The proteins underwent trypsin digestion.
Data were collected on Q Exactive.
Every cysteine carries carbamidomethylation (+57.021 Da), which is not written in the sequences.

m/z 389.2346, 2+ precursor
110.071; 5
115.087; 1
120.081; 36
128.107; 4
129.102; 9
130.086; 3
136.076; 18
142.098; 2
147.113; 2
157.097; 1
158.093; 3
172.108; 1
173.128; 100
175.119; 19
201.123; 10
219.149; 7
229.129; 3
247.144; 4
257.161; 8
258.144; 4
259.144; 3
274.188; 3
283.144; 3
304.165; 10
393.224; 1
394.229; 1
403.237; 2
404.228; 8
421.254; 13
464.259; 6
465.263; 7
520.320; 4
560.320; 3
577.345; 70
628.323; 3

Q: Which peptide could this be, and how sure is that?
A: SLGVFVR [high, 99%]

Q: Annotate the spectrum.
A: 120.081 immonium F | 129.102 internal GV-CO | 157.097 internal GV | 158.093 y1-NH3 | 173.128 a2 | 175.119 y1 | 201.123 b2 | 219.149 internal VF-CO | 247.144 internal VF | 257.161 y2-NH3 | 258.144 b3 | 274.188 y2 | 304.165 internal GVF | 404.228 y3-NH3 | 421.254 y3 | 520.320 y4 | 560.320 y5-NH3 | 577.345 y5

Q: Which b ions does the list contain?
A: b2 and b3.

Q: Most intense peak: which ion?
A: Peak at m/z 173.128, assigned a2: the first 2 residues (SL), charge 1+, minus CO.